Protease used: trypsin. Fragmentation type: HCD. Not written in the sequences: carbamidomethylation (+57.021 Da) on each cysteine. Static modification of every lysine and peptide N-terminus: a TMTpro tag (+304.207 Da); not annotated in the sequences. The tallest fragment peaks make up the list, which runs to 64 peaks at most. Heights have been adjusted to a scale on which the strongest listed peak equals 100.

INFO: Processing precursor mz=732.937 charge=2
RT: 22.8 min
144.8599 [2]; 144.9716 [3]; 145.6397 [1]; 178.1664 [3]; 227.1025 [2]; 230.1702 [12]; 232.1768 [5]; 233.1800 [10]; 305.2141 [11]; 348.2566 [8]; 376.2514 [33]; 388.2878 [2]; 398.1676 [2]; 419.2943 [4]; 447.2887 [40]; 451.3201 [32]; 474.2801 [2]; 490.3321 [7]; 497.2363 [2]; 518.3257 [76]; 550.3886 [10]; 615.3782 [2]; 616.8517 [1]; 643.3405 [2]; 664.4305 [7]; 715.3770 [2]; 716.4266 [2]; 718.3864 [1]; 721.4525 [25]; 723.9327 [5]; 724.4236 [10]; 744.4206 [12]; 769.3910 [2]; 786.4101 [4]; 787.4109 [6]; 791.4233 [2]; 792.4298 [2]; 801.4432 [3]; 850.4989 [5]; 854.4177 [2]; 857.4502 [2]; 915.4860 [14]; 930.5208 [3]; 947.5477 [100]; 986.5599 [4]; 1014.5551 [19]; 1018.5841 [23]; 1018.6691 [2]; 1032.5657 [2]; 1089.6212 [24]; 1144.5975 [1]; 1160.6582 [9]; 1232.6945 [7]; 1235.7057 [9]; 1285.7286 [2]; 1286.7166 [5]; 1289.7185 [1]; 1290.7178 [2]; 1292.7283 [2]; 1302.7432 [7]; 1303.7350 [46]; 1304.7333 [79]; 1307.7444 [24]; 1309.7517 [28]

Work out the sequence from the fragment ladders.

Precursor (2+) at m/z 732.937: neutral mass 1463.859 Da.

y series from the C-terminal end, starting value H2O + H+ (19.018):
y1 451.3201: +432.3023 = K(+304.21)
y2 550.3886: +99.0685 = V
y3 664.4305: +114.0419 = N
y4 721.4525: +57.0220 = G
y5 850.4989: +129.0464 = E
y6 947.5477: +97.0488 = P
y7 1018.5841: +71.0364 = A
y8 1089.6212: +71.0371 = A
The gap from the last y ion to the whole peptide (MH+) is 375.25, which corresponds to A with the terminal +304.21

b series | from N-terminus | start H+ (1.007):
b1 376.2514: +375.2441 = A with the terminal +304.21
b2 447.2887: +71.0373 = A
b3 518.3257: +71.0370 = A
b4 615.3782: +97.0525 = P
b5 744.4206: +129.0424 = E
b6 801.4432: +57.0226 = G
b7 915.4860: +114.0428 = N
b8 1014.5551: +99.0691 = V
Interval from the last b ion to the full peptide (MH+ less H2O): 432.30 = K(+304.21)

The peptide that matches is AAAPEGNVK, with a calculated mass of 1463.859 Da.

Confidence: very strong
Annotation: 227.1025 int(PE) | 305.2141 tag ion | 348.2566 a1+ | 376.2514 b1+ | 398.1676 int(PEGN) | 419.2943 a2+ | 447.2887 b2+ | 451.3201 y1+ | 474.2801 y6++ | 490.3321 a3+ | 497.2363 int(PEGNV) | 518.3257 b3+ | 550.3886 y2+ | 615.3782 b4+ | 664.4305 y3+ | 716.4266 a5+ | 721.4525 y4+ | 723.9327 p-H2O++ | 724.4236 p-NH3++ | 744.4206 b5+ | 801.4432 b6+ | 850.4989 y5+ | 915.4860 b7+ | 930.5208 y6-NH3+ | 947.5477 y6+ | 986.5599 a8+ | 1014.5551 b8+ | 1018.5841 y7+ | 1089.6212 y8+